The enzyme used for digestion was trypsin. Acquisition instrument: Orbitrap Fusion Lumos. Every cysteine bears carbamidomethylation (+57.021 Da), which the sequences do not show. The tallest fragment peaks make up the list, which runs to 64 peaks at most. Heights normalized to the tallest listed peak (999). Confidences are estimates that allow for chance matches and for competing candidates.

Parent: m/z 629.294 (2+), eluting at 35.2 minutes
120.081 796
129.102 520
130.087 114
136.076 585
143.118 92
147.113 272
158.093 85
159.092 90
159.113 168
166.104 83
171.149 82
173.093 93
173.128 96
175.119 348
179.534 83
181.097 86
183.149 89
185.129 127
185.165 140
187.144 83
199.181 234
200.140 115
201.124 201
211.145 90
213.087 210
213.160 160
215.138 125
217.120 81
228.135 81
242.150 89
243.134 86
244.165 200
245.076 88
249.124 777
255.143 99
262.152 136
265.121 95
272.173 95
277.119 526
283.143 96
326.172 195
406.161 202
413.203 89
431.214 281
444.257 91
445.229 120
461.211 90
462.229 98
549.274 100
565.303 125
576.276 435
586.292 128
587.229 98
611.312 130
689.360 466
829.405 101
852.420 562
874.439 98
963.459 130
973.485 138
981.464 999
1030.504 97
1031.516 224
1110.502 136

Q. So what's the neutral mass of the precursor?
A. With 1.00728 as the proton mass, (m/z − 1.00728) × 2 = 1256.573 Da.

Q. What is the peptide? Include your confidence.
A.
* FEEYLNAESR | 99%

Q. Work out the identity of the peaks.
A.
m/z 981.464: y8
m/z 120.081: F immonium
m/z 249.124: a2
m/z 136.076: Y immonium
m/z 852.420: y7
m/z 277.119: b2
m/z 689.360: y6
m/z 576.276: y5
m/z 175.119: y1
m/z 406.161: b3
m/z 262.152: y2
m/z 1110.502: y9
m/z 963.459: y8-18
m/z 200.140: internal LN-28
m/z 462.229: y4
m/z 158.093: y1-17
m/z 228.135: internal LN

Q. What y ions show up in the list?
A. y1, y2, y4, y5, y6, y7, y8 and y9.

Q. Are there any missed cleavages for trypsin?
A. There are none.

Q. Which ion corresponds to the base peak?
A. The ion y8 gives the peak at m/z 981.464; it corresponds to the last 8 residues (EYLNAESR), charge 1+.

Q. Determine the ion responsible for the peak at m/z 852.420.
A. m/z 852.420 is due to y7, that is, the last 7 residues (YLNAESR), charge 1+.